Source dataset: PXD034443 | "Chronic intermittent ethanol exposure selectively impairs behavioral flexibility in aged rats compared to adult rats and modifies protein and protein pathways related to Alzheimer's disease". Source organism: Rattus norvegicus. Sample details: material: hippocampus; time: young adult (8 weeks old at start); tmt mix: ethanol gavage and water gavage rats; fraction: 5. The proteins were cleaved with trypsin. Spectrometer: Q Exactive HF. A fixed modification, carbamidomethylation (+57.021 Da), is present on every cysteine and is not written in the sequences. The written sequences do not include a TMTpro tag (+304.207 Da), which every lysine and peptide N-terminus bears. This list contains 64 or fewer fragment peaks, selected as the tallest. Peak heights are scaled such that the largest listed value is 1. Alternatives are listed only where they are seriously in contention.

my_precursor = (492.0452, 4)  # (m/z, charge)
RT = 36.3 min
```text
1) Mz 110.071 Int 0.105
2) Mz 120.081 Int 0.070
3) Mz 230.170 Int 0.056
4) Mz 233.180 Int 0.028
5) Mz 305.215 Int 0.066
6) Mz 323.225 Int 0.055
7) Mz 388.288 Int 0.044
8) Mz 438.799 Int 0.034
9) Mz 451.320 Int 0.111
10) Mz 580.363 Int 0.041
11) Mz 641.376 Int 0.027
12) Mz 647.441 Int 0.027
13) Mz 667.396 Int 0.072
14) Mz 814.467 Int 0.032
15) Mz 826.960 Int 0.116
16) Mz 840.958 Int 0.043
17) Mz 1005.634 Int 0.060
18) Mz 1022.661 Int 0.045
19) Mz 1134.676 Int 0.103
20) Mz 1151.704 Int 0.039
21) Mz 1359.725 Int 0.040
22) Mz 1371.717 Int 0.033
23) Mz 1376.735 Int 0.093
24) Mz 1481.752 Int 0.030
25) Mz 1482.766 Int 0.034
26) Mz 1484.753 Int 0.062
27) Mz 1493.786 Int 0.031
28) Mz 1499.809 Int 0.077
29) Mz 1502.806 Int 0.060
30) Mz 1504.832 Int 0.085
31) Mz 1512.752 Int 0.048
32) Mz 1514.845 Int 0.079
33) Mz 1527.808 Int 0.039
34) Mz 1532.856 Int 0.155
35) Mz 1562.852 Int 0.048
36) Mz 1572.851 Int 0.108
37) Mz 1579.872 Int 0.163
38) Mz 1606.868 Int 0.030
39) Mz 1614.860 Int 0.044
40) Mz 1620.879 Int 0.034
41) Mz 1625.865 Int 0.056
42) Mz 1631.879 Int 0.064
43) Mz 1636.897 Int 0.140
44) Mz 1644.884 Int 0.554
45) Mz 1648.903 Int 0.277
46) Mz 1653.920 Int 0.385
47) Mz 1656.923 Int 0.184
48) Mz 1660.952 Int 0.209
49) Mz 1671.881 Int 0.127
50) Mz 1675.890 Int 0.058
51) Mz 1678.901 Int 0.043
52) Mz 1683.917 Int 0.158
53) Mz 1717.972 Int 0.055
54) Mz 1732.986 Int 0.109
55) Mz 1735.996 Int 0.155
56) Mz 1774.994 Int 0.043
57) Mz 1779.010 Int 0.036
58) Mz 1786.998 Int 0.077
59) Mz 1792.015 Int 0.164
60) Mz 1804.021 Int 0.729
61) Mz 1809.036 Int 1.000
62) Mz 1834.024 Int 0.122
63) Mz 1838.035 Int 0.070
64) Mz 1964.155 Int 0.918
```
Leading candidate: RKEEFSEK, probability 0.90
Molecular formula: C69[13C]21H148N16[15N]6O25
Calculated mass: 1964.1513 Da
Error: +0.2 ppm
Explained intensity: 10%
Bond coverage: 5 of 7
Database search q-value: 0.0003
Protein: Early endosome antigen 1 (Eea1, A0A8I6AIN6)
Position in protein: 1354-1361
Protein's organism: Rattus norvegicus
Observed mass: 1964.152 Da
Order not fixed by the main ion series: R1-E3
Explained peaks:
ion	m/z
F immonium	120.081
intact tag	305.215
b2-NH3^2	438.799
y1	451.320
y2	580.363
b5-NH3^2	641.376
y3	667.396
y4	814.467
b3-NH3	1005.634
b3	1022.661
b4-NH3	1134.676
b4	1151.704
b7	1514.845